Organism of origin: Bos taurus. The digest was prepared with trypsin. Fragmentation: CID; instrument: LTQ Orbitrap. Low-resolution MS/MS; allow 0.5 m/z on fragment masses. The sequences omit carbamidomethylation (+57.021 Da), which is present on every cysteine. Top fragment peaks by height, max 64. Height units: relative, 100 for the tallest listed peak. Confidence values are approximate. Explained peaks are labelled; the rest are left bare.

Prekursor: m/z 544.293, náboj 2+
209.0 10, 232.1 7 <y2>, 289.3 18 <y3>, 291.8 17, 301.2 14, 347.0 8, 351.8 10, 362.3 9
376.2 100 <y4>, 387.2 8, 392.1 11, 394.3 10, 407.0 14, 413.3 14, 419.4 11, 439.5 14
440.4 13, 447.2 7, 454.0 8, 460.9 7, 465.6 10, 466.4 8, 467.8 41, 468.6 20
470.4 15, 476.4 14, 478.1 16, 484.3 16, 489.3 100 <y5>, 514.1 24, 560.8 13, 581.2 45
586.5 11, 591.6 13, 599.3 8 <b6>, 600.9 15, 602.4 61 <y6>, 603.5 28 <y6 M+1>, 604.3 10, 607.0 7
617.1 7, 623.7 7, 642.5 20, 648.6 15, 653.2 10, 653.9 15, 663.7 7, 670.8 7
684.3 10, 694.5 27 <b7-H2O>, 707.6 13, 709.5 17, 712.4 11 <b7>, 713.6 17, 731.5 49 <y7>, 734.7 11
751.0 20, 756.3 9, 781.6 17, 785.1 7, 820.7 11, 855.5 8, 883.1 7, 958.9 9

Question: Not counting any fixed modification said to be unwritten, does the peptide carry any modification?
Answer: Nope.

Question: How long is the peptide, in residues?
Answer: The peptide is 11 residues long.

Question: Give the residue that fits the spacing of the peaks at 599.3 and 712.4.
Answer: The residue mass of leucine or isoleucine (L/I) is 113.1, which matches the gap of 113.1.

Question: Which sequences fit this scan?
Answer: EGGLELLSGGR [99%]